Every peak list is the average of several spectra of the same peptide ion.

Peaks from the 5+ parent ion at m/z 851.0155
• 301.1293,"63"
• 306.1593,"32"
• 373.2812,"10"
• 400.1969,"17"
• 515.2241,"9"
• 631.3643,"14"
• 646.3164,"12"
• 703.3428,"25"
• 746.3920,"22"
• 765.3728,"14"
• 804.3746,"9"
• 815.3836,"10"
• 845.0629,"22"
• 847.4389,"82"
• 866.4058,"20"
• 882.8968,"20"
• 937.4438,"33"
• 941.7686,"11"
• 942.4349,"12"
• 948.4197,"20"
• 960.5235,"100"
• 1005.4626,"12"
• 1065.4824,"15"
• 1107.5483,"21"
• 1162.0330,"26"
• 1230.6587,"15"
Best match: YHVDFEHLHIGEETGMIC[Carbamidomethyl]VSRPTNPTGNVITDEELLK
Posterior probability: 0.90
Mods: carbamidomethylation on C18; Calculated mass: 4250.0412 Da; Intensity explained: 61%; Backbone bonds with an ion: 13 of 36; From protein: Valine--pyruvate aminotransferase (avtA, P09053)
Explained peaks: 960.5235 y8, 847.4389 y7, 301.1293 b2, 746.3920 y6, 948.4197 b16++, 882.8968 b15++, 400.1969 b3, 1230.6587 y11, 631.3643 y5, 646.3164 b10++, 941.7686 b24+++, 373.2812 y3, 515.2241 b4

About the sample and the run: The biological source of the sample is Escherichia coli. Fragmentation used: HCD.